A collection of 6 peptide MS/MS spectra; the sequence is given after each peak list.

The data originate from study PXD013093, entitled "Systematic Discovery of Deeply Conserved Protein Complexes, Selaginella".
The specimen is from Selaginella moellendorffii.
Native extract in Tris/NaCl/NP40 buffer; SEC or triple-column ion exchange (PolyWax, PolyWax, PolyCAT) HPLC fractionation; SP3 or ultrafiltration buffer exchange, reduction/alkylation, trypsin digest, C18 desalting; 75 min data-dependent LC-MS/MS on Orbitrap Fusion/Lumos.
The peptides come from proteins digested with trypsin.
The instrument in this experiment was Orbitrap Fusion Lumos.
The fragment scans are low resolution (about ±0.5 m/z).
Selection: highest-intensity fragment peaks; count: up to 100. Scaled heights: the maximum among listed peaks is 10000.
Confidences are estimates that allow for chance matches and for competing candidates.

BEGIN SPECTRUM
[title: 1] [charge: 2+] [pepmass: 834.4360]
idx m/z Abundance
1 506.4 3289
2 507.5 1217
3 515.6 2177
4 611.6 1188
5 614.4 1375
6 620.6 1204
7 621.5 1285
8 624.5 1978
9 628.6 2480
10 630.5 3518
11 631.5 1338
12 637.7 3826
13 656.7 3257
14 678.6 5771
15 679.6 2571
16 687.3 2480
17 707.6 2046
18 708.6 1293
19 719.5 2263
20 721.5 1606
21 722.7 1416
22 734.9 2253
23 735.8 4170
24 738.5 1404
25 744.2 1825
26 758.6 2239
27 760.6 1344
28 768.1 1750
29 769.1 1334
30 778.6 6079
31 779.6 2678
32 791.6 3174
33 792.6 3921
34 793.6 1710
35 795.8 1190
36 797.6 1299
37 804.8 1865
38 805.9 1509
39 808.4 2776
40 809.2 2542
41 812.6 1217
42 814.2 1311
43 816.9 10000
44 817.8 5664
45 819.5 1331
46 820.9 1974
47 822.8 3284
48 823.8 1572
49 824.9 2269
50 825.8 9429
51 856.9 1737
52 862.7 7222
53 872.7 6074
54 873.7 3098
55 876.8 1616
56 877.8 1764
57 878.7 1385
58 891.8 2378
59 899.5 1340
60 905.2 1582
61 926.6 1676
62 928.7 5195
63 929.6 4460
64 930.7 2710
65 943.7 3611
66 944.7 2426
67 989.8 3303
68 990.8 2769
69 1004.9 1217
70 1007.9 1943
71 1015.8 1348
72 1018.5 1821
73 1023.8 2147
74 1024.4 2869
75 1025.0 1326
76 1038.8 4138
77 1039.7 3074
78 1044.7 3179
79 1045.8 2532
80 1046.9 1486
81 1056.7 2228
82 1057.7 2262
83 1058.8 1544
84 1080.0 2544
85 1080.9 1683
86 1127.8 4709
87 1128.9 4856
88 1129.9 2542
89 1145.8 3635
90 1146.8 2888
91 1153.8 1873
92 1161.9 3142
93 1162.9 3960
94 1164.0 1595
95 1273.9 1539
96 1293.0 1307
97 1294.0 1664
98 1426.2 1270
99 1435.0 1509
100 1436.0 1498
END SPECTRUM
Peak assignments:
m/z 515.6: y5
m/z 630.5: y6 +D
m/z 758.6: y7 +Q
m/z 872.7: y8 +N
m/z 943.7: y9 +A
m/z 1044.7: y10 +T
m/z 1145.8: y11 +T
m/z 1273.9: y12 +Q
m/z 637.7: y12^2
m/z 687.3: y13^2 +V
m/z 722.7: y14^2 +A
m/z 624.5: b6
m/z 1038.8: b10
m/z 1153.8: b11 +D
m/z 926.6: y9-NH3
m/z 506.4: b5-NH3
m/z 707.6: b7-H2O
m/z 825.8: precursor-H2O^2
m/z 507.5: b5-NH3 isotope
m/z 631.5: y6 isotope
m/z 873.7: y8 isotope
m/z 944.7: y9 isotope
m/z 1039.7: b10 isotope
m/z 1045.8: y10 isotope
m/z 1146.8: y11 isotope
Peptide: (pyro)-QLAVQTTANQDPLASK
Confidence: very high
Alternatives: -
Mods: cyclisation to pyroglutamate on the N-terminus | Theoretical neutral mass: 1666.8526 Da | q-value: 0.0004 | Protein's organism: Selaginella moellendorffii | Observed mass: 1666.857 Da

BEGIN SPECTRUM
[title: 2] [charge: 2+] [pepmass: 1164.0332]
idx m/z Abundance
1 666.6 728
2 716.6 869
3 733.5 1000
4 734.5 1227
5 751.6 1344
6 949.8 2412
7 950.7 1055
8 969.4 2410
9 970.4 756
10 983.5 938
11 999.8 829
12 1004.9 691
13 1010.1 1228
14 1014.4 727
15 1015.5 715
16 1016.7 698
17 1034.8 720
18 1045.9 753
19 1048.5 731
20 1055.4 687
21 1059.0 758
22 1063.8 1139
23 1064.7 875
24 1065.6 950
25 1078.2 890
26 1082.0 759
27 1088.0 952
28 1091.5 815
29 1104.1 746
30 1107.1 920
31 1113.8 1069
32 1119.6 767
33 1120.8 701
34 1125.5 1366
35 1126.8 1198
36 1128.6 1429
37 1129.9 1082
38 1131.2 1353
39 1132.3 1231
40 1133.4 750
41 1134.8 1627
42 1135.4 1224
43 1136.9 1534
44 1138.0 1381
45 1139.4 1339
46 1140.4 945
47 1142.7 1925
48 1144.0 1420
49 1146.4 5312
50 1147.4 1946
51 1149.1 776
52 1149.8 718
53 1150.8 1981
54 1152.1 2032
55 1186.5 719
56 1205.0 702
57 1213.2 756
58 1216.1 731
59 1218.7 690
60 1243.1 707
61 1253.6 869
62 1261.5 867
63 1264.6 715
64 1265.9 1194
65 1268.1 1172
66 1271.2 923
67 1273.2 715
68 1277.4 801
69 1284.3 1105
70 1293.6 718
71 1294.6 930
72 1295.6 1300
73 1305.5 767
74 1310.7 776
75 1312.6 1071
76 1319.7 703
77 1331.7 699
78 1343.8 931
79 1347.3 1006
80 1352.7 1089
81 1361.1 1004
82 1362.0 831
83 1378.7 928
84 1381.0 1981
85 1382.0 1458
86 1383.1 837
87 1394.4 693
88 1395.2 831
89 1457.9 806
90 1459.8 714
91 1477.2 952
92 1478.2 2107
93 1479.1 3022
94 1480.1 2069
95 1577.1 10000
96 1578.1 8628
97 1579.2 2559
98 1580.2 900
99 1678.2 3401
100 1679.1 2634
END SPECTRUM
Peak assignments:
m/z 666.6: y5
m/z 949.8: y7 +PW
m/z 1063.8: y8 +N
m/z 1150.8: y9 +S
m/z 1265.9: y10 +D
m/z 1381.0: y11 +D
m/z 1577.1: y13 +PV
m/z 1678.2: y14 +T
m/z 751.6: b7
m/z 1378.7: b13
m/z 733.5: b7-H2O
m/z 734.5: b7-NH3
m/z 1457.9: b14-H2O
m/z 1149.8: a11
m/z 950.7: y7 isotope
m/z 1064.7: y8 isotope
m/z 1382.0: y11 isotope
m/z 1578.1: y13 isotope
m/z 1679.1: y14 isotope
Peptide: DGSLNYTPVDDSNPWWSVFK
Confidence: very high
Alternatives: -
Mods: none | Theoretical neutral mass: 2326.0542 Da | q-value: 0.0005 | Observed mass: 2326.052 Da

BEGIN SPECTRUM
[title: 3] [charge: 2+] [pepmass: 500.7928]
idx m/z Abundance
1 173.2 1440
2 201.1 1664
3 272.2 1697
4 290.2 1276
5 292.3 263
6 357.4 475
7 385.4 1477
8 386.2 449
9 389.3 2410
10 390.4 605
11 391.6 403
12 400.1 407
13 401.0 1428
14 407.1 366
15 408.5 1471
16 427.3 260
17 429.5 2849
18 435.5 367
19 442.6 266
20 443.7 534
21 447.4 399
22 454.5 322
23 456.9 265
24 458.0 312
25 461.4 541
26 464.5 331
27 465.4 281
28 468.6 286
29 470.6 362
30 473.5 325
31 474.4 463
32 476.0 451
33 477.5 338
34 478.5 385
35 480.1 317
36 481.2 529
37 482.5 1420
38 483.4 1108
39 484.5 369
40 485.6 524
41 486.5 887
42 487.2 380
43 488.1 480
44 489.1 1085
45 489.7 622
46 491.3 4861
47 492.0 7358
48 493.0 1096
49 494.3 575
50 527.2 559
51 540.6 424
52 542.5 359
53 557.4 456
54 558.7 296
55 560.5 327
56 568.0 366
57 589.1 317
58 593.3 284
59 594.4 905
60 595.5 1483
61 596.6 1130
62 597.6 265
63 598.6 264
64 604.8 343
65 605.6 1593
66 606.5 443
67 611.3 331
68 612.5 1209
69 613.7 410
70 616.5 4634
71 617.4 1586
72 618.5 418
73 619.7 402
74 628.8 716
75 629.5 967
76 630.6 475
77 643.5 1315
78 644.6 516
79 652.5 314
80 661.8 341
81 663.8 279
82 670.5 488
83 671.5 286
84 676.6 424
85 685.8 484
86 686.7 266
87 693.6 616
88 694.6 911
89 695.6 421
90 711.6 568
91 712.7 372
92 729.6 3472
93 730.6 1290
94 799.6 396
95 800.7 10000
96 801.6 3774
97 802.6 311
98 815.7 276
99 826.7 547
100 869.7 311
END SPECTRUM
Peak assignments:
m/z 290.2: y2 +DR
m/z 389.3: y3 +V
m/z 616.5: y5 +NL
m/z 729.6: y6 +L
m/z 800.7: y7 +A
m/z 401.0: y7^2
m/z 201.1: b2 +SL
m/z 272.2: b3 +A
m/z 385.4: b4 +L
m/z 612.5: b6 +NL
m/z 826.7: b8 +VD
m/z 482.5: b5-NH3
m/z 594.4: b6-H2O
m/z 595.5: b6-NH3
m/z 693.6: b7-H2O
m/z 694.6: b7-NH3
m/z 173.2: a2
m/z 492.0: precursor-H2O^2
m/z 386.2: b4 isotope
m/z 390.4: y3 isotope
m/z 613.7: b6 isotope
m/z 617.4: y5 isotope
m/z 695.6: b7-NH3 isotope
m/z 730.6: y6 isotope
m/z 801.6: y7 isotope
Peptide: SLALNLVDR
Confidence: very high
Alternatives: -
Mods: none | Theoretical neutral mass: 999.5713 Da | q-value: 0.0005 | Observed mass: 999.571 Da

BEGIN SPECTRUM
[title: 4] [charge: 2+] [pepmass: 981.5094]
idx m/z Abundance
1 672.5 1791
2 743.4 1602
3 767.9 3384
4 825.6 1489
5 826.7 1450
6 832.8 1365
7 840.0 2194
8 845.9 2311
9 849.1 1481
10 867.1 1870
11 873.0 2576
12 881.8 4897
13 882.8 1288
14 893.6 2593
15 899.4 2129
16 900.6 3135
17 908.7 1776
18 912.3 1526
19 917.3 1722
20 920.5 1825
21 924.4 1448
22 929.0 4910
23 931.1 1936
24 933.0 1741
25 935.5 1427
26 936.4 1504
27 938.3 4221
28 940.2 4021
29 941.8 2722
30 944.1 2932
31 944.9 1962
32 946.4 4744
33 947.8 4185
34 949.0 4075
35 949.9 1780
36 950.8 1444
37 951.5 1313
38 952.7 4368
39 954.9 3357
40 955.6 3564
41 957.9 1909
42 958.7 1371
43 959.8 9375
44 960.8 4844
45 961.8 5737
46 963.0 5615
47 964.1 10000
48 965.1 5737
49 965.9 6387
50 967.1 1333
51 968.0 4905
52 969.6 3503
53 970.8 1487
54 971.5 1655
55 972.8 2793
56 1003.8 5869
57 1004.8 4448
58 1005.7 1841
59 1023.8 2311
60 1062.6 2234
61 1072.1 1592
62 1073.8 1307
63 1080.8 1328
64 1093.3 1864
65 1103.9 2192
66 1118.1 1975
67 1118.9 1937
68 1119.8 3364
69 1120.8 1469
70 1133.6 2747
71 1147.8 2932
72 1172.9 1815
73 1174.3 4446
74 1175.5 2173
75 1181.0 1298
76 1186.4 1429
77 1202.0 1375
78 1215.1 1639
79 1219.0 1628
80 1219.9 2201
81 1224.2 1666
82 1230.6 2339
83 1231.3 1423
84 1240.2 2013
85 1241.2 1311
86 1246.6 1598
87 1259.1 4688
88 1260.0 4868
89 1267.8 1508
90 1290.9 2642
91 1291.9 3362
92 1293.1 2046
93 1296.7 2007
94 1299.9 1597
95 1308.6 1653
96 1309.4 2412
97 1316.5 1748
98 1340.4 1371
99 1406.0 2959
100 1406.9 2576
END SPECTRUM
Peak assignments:
m/z 832.8: y8
m/z 1003.8: y10 +GN
m/z 1219.9: y12 +TD
m/z 1290.9: y13 +A
m/z 1406.0: y14 +D
m/z 881.8: y17^2 +LDK
m/z 672.5: b6
m/z 959.8: b9 +ATD
m/z 1296.7: b13-H2O
m/z 972.8: precursor-H2O^2
m/z 960.8: b9 isotope
m/z 1004.8: y10 isotope
m/z 1406.9: y14 isotope
Peptide: TVLDKDATDGNALTETGIK
Confidence: very high
Alternatives: -
Mods: none | Theoretical neutral mass: 1960.9953 Da | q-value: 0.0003 | Protein's organism: Selaginella moellendorffii | Observed mass: 1961.004 Da

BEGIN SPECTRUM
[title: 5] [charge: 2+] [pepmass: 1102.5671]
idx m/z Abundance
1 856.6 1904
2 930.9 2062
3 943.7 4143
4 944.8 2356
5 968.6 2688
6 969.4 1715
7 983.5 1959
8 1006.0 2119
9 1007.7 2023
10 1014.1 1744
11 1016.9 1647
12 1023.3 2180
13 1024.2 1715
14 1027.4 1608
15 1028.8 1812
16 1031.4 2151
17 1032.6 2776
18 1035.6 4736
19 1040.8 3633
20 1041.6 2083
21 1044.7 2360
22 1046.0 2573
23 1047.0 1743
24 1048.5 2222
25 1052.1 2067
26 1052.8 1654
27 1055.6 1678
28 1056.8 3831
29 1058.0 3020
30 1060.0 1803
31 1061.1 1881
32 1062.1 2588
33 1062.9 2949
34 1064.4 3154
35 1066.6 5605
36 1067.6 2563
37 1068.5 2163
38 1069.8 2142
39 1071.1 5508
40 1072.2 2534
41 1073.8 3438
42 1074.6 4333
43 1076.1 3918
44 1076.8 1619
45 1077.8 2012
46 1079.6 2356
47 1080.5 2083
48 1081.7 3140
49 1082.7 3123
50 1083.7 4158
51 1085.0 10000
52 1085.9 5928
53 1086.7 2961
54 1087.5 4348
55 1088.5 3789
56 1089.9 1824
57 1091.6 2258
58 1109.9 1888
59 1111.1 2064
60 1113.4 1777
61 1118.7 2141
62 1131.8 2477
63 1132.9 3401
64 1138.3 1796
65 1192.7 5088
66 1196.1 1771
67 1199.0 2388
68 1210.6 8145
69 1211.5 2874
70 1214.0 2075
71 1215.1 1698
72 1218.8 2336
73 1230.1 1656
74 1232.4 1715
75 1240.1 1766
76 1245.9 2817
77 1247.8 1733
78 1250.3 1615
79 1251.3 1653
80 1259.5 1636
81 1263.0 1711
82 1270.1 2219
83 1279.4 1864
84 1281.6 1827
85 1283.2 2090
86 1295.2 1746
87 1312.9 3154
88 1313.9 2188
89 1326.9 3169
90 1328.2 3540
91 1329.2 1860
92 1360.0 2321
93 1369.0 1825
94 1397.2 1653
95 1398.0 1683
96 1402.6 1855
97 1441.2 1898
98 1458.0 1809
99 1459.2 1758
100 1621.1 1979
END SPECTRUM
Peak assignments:
m/z 856.6: y9
m/z 943.7: y10 +S
m/z 1056.8: y11 +L
m/z 1326.9: y14 +GNV
m/z 1458.0: y15 +M
m/z 1621.1: y16 +Y
m/z 1032.6: b9-NH3
m/z 944.8: y10 isotope
m/z 1459.2: y15 isotope
Peptide: QVQEVYMGNVLSSGLGQAPAR
Confidence: high
Alternatives: -
Mods: none | Theoretical neutral mass: 2203.1056 Da | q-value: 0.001 | Observed mass: 2203.120 Da

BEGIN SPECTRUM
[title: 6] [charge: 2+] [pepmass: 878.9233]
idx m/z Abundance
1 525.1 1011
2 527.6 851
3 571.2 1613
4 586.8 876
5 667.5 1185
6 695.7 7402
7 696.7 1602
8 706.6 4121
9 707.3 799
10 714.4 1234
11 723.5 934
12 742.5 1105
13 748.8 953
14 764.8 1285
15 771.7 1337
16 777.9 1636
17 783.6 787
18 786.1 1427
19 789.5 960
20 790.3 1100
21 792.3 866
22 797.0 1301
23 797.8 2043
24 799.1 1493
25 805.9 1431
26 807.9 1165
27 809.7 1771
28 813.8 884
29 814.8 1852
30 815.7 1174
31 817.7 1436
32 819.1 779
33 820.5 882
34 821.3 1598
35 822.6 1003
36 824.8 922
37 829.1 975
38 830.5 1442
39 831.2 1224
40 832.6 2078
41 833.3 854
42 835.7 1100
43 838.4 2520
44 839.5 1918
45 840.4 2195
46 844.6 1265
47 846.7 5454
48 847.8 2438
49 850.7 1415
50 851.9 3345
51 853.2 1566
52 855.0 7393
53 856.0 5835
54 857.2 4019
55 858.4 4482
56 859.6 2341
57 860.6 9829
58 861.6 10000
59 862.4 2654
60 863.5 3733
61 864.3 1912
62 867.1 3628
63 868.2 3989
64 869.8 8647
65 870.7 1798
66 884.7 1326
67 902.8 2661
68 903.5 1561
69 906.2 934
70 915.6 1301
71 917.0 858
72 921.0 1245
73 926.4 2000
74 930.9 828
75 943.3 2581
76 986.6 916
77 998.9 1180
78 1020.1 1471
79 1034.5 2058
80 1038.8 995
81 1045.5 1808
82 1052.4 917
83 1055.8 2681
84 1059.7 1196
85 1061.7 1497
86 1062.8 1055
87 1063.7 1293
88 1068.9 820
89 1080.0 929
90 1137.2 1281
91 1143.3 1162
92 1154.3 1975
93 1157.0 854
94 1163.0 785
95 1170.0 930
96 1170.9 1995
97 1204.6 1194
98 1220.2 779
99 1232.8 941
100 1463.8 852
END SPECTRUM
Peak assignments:
m/z 527.6: y5
m/z 695.7: y7 +PA
m/z 571.2: b6-NH3
m/z 943.3: b10-H2O
m/z 869.8: precursor-H2O^2
m/z 696.7: y7 isotope
Peptide: QSGEGENGDSTPAGPLIK
Confidence: very high
Alternatives: -
Mods: none | Theoretical neutral mass: 1755.8275 Da | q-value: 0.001 | Protein's organism: Selaginella moellendorffii | Observed mass: 1755.832 Da